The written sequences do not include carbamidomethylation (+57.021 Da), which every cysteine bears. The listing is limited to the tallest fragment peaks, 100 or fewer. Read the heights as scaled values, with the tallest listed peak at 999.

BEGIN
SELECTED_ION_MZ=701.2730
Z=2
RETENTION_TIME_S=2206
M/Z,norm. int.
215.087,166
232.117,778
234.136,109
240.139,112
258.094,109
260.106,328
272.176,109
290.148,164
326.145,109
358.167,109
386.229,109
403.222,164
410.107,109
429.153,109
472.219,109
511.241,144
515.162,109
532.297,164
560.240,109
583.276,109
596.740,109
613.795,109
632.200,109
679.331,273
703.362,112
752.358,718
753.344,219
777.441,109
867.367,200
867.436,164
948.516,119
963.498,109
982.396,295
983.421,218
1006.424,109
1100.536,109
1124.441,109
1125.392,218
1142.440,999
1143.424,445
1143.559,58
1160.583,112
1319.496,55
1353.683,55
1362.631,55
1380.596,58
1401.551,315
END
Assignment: CVCDDGYELDR
Probability: 99%
Modifications: only the fixed ones | Molecular formula: C55H84N16O23S2 | Theoretical neutral mass: 1400.5337 Da | Cleavages seen: 5 of 10 | Precursor neutral mass: 1400.531 Da | Stretches of unproven order: C1-V2, G6-E8, D10-R11
Explained peaks: 290.148 is y2 | 403.222 is y3 | 752.358 is y6 | 982.396 is y8 | 1142.440 is y9 | 260.106 is b2 | 1124.441 is y9-H2O

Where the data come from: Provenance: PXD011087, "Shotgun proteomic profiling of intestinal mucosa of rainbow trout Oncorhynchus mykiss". Source organism: Oncorhynchus mykiss. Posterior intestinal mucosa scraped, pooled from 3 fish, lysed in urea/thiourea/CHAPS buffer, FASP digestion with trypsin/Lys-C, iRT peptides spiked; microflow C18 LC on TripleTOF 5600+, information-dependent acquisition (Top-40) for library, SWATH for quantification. Sample details: material: posterior intestinal mucosa; treatment: mock exposure (sterile tryptic soya broth); time: 3 days post exposure; extract: FASP tryptic digest. Peptides were generated by digestion with trypsin. MS used: TripleTOF 5600.